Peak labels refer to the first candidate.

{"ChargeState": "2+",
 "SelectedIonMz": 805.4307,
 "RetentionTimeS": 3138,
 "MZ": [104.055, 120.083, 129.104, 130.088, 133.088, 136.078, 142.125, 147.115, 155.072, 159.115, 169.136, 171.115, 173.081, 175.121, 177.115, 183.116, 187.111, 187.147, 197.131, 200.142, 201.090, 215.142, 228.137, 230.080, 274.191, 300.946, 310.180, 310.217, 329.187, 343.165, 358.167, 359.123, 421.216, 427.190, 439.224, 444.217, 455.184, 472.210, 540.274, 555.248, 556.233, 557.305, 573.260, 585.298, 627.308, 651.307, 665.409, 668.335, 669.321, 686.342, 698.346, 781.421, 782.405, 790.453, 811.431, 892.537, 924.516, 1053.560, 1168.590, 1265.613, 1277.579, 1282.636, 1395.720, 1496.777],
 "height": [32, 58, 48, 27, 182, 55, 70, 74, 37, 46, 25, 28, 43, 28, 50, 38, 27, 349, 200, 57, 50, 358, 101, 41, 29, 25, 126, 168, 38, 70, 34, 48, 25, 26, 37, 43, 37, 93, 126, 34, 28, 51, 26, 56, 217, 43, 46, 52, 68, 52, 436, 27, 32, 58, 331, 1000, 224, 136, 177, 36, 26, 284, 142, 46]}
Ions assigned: y1 +K = 147.115, y2 +Y = 310.180, y3 +E = 439.224, y4 +T = 540.274, y5 +S = 627.308, y6 +A = 698.346, y7 +I = 811.431, y8 +L = 924.516, y9 +E = 1053.560, y10 +D = 1168.590, y11 +N = 1282.636, y12 +L = 1395.720, y13 +T = 1496.777, b2 +IT = 215.142, b5 +LND = 557.305, b6 +E = 686.342, y1-H2O = 129.104, y1-NH3 = 130.088, y3-H2O = 421.216, y11-NH3 = 1265.613, b2-H2O = 197.131, b3-H2O = 310.217, b6-H2O = 668.335, b6-NH3 = 669.321, b7-H2O = 781.421, b7-NH3 = 782.405, a2 = 187.147, internal LN-CO = 200.142, internal LN = 228.137, internal ND = 230.080, internal TLN = 329.187, internal LND = 343.165, internal DEL = 358.167, internal NDE = 359.123, internal TLND = 444.217, internal LNDE = 472.210, immonium Y = 136.078
Ranked matches:
#1 ITLNDELIASTEYK 0.99
Calculated mass: 1608.8247 Da
Error: +13.8 ppm
Explained intensity: 67%
Bond coverage: 13 of 13
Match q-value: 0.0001
Neutral mass: 1608.847 Da

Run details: Sample conditions: material: bacterial cells; medium: meat simulation medium; time: exponential growth phase. enzyme=trypsin. Fragment spectra were generated by HCD and measured on Q Exactive HF-X.